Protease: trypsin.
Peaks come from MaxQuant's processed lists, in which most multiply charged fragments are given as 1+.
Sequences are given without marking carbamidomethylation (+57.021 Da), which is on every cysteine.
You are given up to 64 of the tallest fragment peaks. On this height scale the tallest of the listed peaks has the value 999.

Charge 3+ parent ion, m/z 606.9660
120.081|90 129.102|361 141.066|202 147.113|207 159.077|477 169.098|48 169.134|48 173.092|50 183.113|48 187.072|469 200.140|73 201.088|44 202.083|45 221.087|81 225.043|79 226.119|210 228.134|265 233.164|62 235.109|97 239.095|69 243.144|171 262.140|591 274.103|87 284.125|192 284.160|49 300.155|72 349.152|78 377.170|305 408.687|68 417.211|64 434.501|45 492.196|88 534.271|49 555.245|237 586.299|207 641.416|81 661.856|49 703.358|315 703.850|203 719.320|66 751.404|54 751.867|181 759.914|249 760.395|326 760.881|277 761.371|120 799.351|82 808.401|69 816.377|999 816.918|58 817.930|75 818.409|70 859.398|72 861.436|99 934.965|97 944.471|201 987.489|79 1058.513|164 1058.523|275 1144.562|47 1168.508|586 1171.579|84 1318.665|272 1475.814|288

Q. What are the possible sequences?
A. GELNSFLNKPQVDN[Deamidated]DK (0.99)

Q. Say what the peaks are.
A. {"147.11": "y1 +K", "262.14": "y2 +D", "377.17": "y3 +N[Deamidated]", "492.20": "y4 +D", "719.32": "y6 +QV", "816.38": "y7 +P", "408.69": "y7²⁺", "944.47": "y8 +K", "1058.51": "y9 +N", "1171.58": "y10 +L", "586.30": "y10²⁺", "1318.67": "y11 +F", "703.36": "y12²⁺ +S", "816.92": "y14²⁺ +LN", "187.07": "b2 +GE", "300.16": "b3 +L", "129.10": "y1-H2O", "799.35": "y7-NH3", "751.87": "y13-NH3²⁺", "808.40": "y14-NH3²⁺", "159.08": "a2", "200.14": "internal LN-CO", "202.08": "internal NS", "226.12": "internal PQ", "228.13": "internal LN", "235.11": "internal SF", "243.14": "internal NK", "349.15": "internal NSF", "555.25": "internal PQVDN[Deamidated]", "120.08": "imm F"}

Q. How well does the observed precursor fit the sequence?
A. By calculation the m/z is 606.9671, which means an error of -1.9 ppm.